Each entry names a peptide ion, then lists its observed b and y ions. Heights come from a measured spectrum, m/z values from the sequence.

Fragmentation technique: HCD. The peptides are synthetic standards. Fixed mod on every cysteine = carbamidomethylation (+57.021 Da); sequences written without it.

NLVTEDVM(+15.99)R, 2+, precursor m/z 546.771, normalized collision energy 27
175.119	2	y1
228.134	54	b2
322.154	1	y2
327.203	36	b3
383.674	2	y6++
421.223	5	y3
428.250	3	b4
433.208	4	y7++
536.250	8	y4
665.292	16	y5
766.340	100	y6
865.408	84	y7

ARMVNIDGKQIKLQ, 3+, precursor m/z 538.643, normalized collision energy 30
147.076	87	y1
228.146	6	b2
260.160	19	y2
286.652	11	b5++
343.194	4	b6++
359.186	6	b3
379.250	6	y6++
388.255	14	y3
400.708	4	b7++
407.761	60	y7++
429.219	3	b8++
458.254	26	b4
465.274	9	y8++
501.340	10	y4
557.295	36	b10++
572.297	100	b5
613.837	53	b11++
629.398	23	y5
677.885	49	b12++
685.381	36	b6
734.427	53	b13++
800.408	87	b7
814.515	8	y7
857.430	22	b8
929.541	21	y8
985.525	16	b9
1113.583	3	b10
1226.667	3	b11

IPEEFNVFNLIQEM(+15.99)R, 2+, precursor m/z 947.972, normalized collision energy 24
211.144	12	b2
322.154	12	y2
340.187	12	b3
451.197	25	y3
469.229	25	b4
579.255	62	y4
616.298	25	b5
692.340	38	y5
730.341	25	b6
805.424	12	y6
829.409	38	b7
891.430	100	y14++
919.467	38	y7
976.477	12	b8
1066.535	88	y8
1165.603	12	y9
1279.646	25	y10
1426.715	12	y11

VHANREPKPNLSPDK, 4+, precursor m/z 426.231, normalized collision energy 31
147.113	96	y1
180.100	5	y3++
237.135	99	b2
262.140	32	y2
308.172	7	b3
354.183	12	b6++
359.193	96	y3
385.706	31	y7++
402.709	9	b7++
446.225	61	y4
448.577	7	b12+++
466.757	17	b8++
489.263	98	y13+++
498.280	15	y9++
519.271	9	b14+++
534.950	100	y14+++
559.309	16	y5
572.305	13	b10++
628.847	6	b11++
672.363	8	b12++
673.352	26	y6
707.358	8	b6
733.392	14	y13++
770.404	42	y7
932.506	8	b8

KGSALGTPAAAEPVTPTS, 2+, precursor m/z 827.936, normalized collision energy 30
207.098	12	y2
304.150	100	y3
405.198	24	y4
427.740	3	b10++
457.277	4	b5
463.259	3	b11++
514.298	2	b6
527.780	4	b12++
576.306	3	b13++
601.319	17	y6
615.346	15	b7
676.364	2	b15++
730.362	2	y7
783.436	4	b9
854.473	8	b10
925.510	10	b11
1040.526	2	y11
1054.553	47	b12
1250.674	11	b14
1351.722	20	b15

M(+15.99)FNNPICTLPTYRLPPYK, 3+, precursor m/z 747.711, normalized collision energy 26
147.113	9	y1
295.111	24	b2
409.154	10	b3
504.282	10	y4
519.293	3	y8++
523.197	17	b4
567.819	19	y9++
617.366	7	y5
624.361	8	y10++
674.885	9	y11++
754.900	29	y12++
811.442	11	y13++
859.969	100	y14++
916.990	37	y15++
974.011	54	y16++
1047.546	10	y17++
1134.631	27	y9

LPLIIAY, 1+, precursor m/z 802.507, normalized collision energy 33
182.081	2	y1
211.144	40	b2
253.118	5	y2
324.228	100	b3
437.312	64	b4
550.396	13	b5
621.433	7	b6
689.423	2	y6

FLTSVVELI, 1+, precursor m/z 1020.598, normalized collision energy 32
132.102	7	y1
245.186	13	y2
261.160	100	b2
362.207	42	b3
449.239	16	b4
548.308	27	b5
647.376	11	b6
776.419	8	b7

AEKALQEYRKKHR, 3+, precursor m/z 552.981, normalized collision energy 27
175.119	10	y1
201.087	12	b2
329.182	3	b3
400.219	8	b4
444.270	28	y6++
508.791	5	y7++
513.303	4	b5
545.288	2	b9++
572.820	20	y8++
629.362	43	y9++
664.881	100	y10++
673.383	3	b11++
728.928	66	y11++
741.912	6	b12++
770.404	5	b7
793.450	4	y12++

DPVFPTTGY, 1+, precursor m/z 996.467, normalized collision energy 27
182.081	2	y1
213.087	3	b2
239.103	1	y2
312.155	31	b3
340.150	10	y3
441.198	4	y4
459.224	20	b4
538.251	100	y5
556.277	3	b5
657.324	3	b6
685.319	31	y6
758.372	4	b7
815.393	2	b8

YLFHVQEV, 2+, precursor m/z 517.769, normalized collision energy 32
118.086	100	y1
247.129	11	y2
277.155	55	b2
330.679	2	b5++
375.187	9	y3
394.708	12	b6++
424.223	3	b3
459.229	5	b7++
474.256	11	y4
561.282	83	b4
611.315	24	y5
660.350	88	b5
758.383	67	y6
788.409	77	b6
871.467	27	y7
917.452	48	b7

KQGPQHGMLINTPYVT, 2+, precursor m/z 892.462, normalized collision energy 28
219.134	12	y2
479.250	84	y4
489.253	16	b9++
539.294	4	b5
545.795	16	b10++
580.298	20	y5
602.816	24	b11++
653.340	76	b12++
676.353	32	b6
701.867	32	b13++
783.398	100	b14++
832.932	92	b15++
864.414	20	b8
920.509	8	y8
977.499	20	b9
1090.583	40	b10
1204.625	28	b11
1305.673	52	b12